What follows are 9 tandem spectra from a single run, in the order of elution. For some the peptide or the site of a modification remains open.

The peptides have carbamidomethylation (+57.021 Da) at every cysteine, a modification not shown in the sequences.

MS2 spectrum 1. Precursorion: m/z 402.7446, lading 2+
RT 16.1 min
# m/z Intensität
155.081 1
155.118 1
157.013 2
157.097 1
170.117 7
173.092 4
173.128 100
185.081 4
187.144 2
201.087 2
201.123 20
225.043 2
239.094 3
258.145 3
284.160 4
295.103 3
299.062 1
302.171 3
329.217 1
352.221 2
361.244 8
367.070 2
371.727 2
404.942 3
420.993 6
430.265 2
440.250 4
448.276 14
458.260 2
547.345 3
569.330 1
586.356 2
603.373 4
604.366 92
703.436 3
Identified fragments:
y2+ +K[hydroxyisobutyryl]K: 361.244
y3+ +S: 448.276
y4+ +V: 547.345
y5+ +G: 604.366
y6+ +V: 703.436
y6++: 352.221
b2+ +TV: 201.123
b3+ +G: 258.145
y3-H2O+: 430.265
y5-H2O+: 586.356
a2+: 173.128
int(VG): 157.097
int(SK[hydroxyisobutyryl]-H2O): 284.160
int(SK[hydroxyisobutyryl]): 302.171
int(GVSK[hydroxyisobutyryl]): 458.260
Possible sequences:
* TVGVSK[hydroxyisobutyryl]K - 80%
* TVGVSKK[hydroxyisobutyryl] - 10%
The fragments leave the site open.

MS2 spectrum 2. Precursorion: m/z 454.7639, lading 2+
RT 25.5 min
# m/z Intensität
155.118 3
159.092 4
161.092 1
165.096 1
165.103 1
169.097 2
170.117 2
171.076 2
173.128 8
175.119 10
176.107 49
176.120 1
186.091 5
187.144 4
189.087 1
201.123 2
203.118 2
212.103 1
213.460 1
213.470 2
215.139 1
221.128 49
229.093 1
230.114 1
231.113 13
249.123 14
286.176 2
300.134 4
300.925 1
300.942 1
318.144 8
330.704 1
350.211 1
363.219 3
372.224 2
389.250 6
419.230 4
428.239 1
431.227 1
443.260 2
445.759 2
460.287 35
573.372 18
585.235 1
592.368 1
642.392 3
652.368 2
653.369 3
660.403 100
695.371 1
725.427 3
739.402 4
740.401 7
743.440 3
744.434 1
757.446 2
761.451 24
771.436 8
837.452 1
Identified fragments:
y1+ +R: 175.119
y2+ +K[hydroxyisobutyryl]: 389.250
y3+ +A: 460.287
y4+ +I: 573.372
y5+ +S: 660.403
y5++: 330.704
y6+ +T: 761.451
b2+ +FT: 249.123
y2-NH3+: 372.224
y3-NH3+: 443.260
y5-H2O+: 642.392
y6-H2O+: 743.440
b2-H2O+: 231.113
b3-H2O+: 318.144
b4-H2O+: 431.227
a2+: 221.128
prec-H2O++: 445.759
int(TS-CO): 161.092
int(TS-H2O): 171.076
int(SI-CO): 173.128
int(TS): 189.087
int(SI): 201.123
int(AK[hydroxyisobutyryl]): 286.176
y1+ isotope: 176.120
Possible sequences:
* FTSIAK[hydroxyisobutyryl]R - 90%
PTMs: hydroxyisobutyrylation on K6
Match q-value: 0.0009
Order taken from the database: none

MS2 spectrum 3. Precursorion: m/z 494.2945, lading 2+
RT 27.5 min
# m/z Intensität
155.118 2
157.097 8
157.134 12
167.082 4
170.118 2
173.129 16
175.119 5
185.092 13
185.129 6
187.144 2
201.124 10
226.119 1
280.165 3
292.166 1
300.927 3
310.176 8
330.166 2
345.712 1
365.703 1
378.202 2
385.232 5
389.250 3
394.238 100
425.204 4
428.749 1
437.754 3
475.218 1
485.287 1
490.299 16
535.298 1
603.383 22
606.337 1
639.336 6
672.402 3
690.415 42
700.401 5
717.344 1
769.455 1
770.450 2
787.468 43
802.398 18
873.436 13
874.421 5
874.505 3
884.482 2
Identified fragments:
y1+ +R: 175.119
y2+ +K[hydroxyisobutyryl]: 389.250
y3+ +T: 490.299
y4+ +L: 603.383
y5+ +S: 690.415
y5++: 345.712
y6+ +P: 787.468
y6++: 394.238
y7+ +S: 874.505
y7++: 437.754
b2+ +LS: 201.124
y5-H2O+: 672.402
y6-H2O+: 769.455
y6-H2O++: 385.232
y7-H2O++: 428.749
b3-H2O+: 280.165
a2+: 173.129
prec-H2O++: 485.287
int(SP-CO): 157.097
int(SP-H2O): 167.082
int(SP): 185.092
Possible sequences:
* LSPSLTK[hydroxyisobutyryl]R - 90%
PTMs: hydroxyisobutyrylation on K7
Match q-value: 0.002
Order taken from the database: none

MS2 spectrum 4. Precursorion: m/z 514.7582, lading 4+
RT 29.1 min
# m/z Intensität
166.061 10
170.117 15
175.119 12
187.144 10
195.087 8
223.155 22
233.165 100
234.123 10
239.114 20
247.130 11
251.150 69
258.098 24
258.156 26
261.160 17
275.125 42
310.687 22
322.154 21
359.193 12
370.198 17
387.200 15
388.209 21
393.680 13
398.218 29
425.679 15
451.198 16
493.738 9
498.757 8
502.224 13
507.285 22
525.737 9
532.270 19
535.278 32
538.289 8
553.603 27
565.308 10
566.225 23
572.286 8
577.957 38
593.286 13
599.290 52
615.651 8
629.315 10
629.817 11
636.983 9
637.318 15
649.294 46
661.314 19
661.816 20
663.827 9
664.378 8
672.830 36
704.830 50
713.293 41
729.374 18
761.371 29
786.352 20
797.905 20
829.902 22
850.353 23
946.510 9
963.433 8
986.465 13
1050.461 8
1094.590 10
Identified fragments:
y1+ +R: 175.119
y2+ +M[Oxidation]: 322.154
y3+ +E: 451.198
y4+ +D: 566.225
y5+ +F: 713.293
y6+ +H: 850.353
y6++: 425.679
y7+ +L: 963.433
y8+ +S: 1050.461
y8++: 525.737
y10++ +GK[hydroxyisobutyryl]: 661.314
y11++ +S: 704.830
y12++ +I: 761.371
y13++ +H: 829.902
y13+++: 553.603
y14+++ +H: 599.290
y15+++ +L: 636.983
b2+ +FL: 261.160
b3+ +H: 398.218
b4+ +H: 535.278
y2-CH4SO+: 258.156
y3-CH4SO+: 387.200
y4-CH4SO+: 502.224
y5-CH4SO+: 649.294
y6-CH4SO+: 786.352
y6-CH4SO++: 393.680
y8-CH4SO+: 986.465
y8-CH4SO++: 493.738
y10-CH4SO++: 629.315
y11-CH4SO++: 672.830
y12-CH4SO++: 729.374
y13-CH4SO++: 797.905
b6-H2O++: 359.193
b9-H2O++: 538.289
a2+: 233.165
a4+: 507.285
prec-CH4SO++++: 498.757
int(LH-CO): 223.155
int(HH-CO): 247.130
int(LH): 251.150
int(HH): 275.125
int(LHH): 388.209
y10-CH4SO++ isotope: 629.817
y15+++ isotope: 637.318
y10++ isotope: 661.816
Possible sequences:
* FLHHISGK[hydroxyisobutyryl]SLHFDEM[Oxidation]R - 85%
* another sequence or form - 15%
PTMs: hydroxyisobutyrylation on K8 and oxidation on M15
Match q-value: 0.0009
Order taken from the database: G7-K8

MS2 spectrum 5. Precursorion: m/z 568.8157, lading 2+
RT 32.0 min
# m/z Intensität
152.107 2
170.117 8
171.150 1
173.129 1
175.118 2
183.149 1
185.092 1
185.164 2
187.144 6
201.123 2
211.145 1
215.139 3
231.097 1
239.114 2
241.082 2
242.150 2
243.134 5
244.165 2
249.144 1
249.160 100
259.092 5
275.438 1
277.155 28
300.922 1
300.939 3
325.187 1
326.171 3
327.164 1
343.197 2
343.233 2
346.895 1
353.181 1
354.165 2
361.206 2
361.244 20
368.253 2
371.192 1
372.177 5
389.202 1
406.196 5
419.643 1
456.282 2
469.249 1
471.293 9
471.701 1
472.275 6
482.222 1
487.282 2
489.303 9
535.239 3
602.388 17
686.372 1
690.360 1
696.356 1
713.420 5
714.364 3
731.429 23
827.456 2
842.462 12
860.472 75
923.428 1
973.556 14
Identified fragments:
y2+ +K[hydroxyisobutyryl]K: 361.244
y3+ +Q: 489.303
y4+ +I: 602.388
y5+ +E: 731.429
y6+ +E: 860.472
y7+ +L: 973.556
y7++: 487.282
b2+ +YL: 277.155
b3+ +E: 406.196
b4+ +E: 535.239
y2-H2O+: 343.233
y3-H2O+: 471.293
y3-NH3+: 472.275
y5-H2O+: 713.420
y6-H2O+: 842.462
a2+: 249.160
int(LE-CO): 215.139
int(EE-CO): 231.097
int(EE-H2O): 241.082
int(IQ): 242.150
int(LE): 243.134
int(EE): 259.092
int(QK[hydroxyisobutyryl]): 343.197
int(EIQ-H2O): 353.181
int(LEE-H2O): 354.165
int(EIQ): 371.192
int(LEE): 372.177
int(IQK[hydroxyisobutyryl]): 456.282
Possible sequences:
* YLEEIQK[hydroxyisobutyryl]K - 60%
* YLEELQKK[hydroxyisobutyryl] - 20%
* YLEELQK[hydroxyisobutyryl]K - 10%

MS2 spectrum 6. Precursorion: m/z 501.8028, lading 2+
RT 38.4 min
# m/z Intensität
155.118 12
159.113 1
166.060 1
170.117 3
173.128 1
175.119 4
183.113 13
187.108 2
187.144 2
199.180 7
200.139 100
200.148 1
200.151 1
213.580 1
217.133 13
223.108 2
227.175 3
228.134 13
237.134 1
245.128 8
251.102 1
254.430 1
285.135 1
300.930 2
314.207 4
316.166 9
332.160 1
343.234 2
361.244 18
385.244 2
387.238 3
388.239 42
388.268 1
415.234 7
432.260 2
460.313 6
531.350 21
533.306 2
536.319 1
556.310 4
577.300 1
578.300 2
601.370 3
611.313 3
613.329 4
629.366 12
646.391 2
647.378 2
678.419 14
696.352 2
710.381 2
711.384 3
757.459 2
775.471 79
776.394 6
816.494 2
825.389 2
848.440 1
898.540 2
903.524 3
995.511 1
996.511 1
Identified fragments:
y2+ +K[hydroxyisobutyryl]K: 361.244
y3+ +V: 460.313
y4+ +A: 531.350
y5+ +F: 678.419
y6+ +P: 775.471
y6++: 388.239
b2+ +NI: 228.134
y2-H2O+: 343.234
a2+: 200.139
int(PF-CO): 217.133
int(PF): 245.128
int(VK[hydroxyisobutyryl]): 314.207
int(PFA): 316.166
int(AVK[hydroxyisobutyryl]): 385.244
int(PFAV): 415.234
int(PFAVK[hydroxyisobutyryl]): 629.366
Possible sequences:
* NIPFAVK[hydroxyisobutyryl]K - 80%
* NIPFAVKK[hydroxyisobutyryl] - 10%
The fragments leave the site open.

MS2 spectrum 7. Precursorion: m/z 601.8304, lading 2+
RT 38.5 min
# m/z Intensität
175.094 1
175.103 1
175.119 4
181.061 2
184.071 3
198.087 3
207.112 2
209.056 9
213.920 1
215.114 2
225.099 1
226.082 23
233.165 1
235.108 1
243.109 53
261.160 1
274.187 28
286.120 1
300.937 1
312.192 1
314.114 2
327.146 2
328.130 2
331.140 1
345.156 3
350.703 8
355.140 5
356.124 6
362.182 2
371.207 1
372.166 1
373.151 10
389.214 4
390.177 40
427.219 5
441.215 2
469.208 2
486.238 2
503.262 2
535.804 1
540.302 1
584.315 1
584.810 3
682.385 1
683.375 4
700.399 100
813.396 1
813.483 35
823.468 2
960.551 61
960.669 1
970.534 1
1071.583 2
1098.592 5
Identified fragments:
y1+ +R: 175.119
y2+ +V: 274.187
y3+ +D: 389.214
y5+ +PK[hydroxyisobutyryl]: 700.399
y5++: 350.703
y6+ +L: 813.483
y7+ +F: 960.551
b2+ +NQ: 243.109
b3+ +F: 390.177
b4+ +L: 503.262
y3-H2O+: 371.207
y5-H2O+: 682.385
y5-NH3+: 683.375
y8-NH3+: 1071.583
y8-H2O++: 535.804
b2-H2O+: 225.099
b2-NH3+: 226.082
b3-H2O+: 372.166
b3-NH3+: 373.151
b4-NH3+: 486.238
a2+: 215.114
a3+: 362.182
int(FL-CO): 233.165
int(FL): 261.160
int(PK[hydroxyisobutyryl]): 312.192
int(PK[hydroxyisobutyryl]D): 427.219
int(LPK[hydroxyisobutyryl]D): 540.302
Possible sequences:
* NQFLPK[hydroxyisobutyryl]DVR - 90%
PTMs: hydroxyisobutyrylation on K6
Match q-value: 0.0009
Order taken from the database: N1-Q2, P5-K6

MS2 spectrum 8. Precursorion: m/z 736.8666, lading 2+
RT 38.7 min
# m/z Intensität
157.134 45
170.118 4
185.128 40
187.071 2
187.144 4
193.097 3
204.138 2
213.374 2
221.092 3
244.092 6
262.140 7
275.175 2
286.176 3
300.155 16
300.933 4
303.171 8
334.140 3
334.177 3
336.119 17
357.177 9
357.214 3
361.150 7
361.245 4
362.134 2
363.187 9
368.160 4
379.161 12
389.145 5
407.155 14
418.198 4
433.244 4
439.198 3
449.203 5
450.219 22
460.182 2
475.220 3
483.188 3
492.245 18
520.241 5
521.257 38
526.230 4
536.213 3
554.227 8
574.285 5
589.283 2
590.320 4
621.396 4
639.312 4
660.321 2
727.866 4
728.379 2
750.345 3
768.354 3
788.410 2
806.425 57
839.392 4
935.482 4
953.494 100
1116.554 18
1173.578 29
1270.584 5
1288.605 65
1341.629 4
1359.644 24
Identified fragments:
y2+ +DK: 262.140
y3+ +T: 363.187
y4+ +S: 450.219
y5+ +A: 521.257
y7+ +AK[hydroxyisobutyryl]: 806.425
y8+ +F: 953.494
y9+ +Y: 1116.554
y10+ +G: 1173.578
y11+ +D: 1288.605
y12+ +A: 1359.644
b2+ +IA: 185.128
b3+ +D: 300.155
b4+ +G: 357.177
b5+ +Y: 520.241
y7-H2O+: 788.410
y8-H2O+: 935.482
y11-H2O+: 1270.584
y12-H2O+: 1341.629
a2+: 157.134
a5+: 492.245
prec-H2O++: 727.866
int(AD): 187.071
int(GY-CO): 193.097
int(GY): 221.092
int(ADG): 244.092
int(AK[hydroxyisobutyryl]): 286.176
int(DGY): 336.119
int(AK[hydroxyisobutyryl]A): 357.214
int(GYF): 368.160
int(ADGY): 407.155
int(FAK[hydroxyisobutyryl]): 433.244
int(GYFA): 439.198
int(DGYF): 483.188
Possible sequences:
* IADGYFAK[hydroxyisobutyryl]ASTDK - 90%
PTMs: hydroxyisobutyrylation on K8
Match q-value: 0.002
Order taken from the database: A7-K8, D12-K13

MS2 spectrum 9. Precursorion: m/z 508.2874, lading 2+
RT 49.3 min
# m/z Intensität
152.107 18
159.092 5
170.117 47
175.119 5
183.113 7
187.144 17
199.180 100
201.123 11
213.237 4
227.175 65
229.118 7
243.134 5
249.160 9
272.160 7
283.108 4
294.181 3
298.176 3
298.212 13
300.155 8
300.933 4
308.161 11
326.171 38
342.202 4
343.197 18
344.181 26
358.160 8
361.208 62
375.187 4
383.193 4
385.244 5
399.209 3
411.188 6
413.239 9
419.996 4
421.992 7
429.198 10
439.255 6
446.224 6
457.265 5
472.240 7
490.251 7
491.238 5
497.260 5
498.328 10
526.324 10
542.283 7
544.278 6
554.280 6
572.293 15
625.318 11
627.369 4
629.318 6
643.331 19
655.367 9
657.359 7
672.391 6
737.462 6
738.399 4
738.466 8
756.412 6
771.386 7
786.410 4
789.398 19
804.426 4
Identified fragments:
y2+ +K[hydroxyisobutyryl]Q: 361.208
y3+ +E: 490.251
y6+ +ADL: 789.398
b2+ +IL: 227.175
b3+ +A: 298.212
b4+ +D: 413.239
b5+ +L: 526.324
b6+ +E: 655.367
y2-H2O+: 343.197
y2-NH3+: 344.181
y3-H2O+: 472.240
y6-H2O+: 771.386
a2+: 199.180
a4+: 385.244
a5+: 498.328
a6+: 627.369
int(DL-CO): 201.123
int(DL): 229.118
int(LE): 243.134
int(LAD): 300.155
int(DLE): 358.160
int(ADLE): 429.198
int(LEK[hydroxyisobutyryl]-H2O): 439.255
int(LEK[hydroxyisobutyryl]): 457.265
int(DLEK[hydroxyisobutyryl]): 572.293
Possible sequences:
* ILADLEK[hydroxyisobutyryl]Q - 90%
PTMs: hydroxyisobutyrylation on K7
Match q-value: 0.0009
Order taken from the database: K7-Q8

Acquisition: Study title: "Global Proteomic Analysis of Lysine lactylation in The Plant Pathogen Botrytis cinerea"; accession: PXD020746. Sample conditions: organism: Botrytis cinerea; strain: B05.10; material: mycelium; genotype: wild type; medium: YEPD; extract: anti-lactyllysine enriched tryptic peptides. The proteins underwent trypsin digestion. The fragmentation method was HCD, and the measurements were made on Q Exactive HF.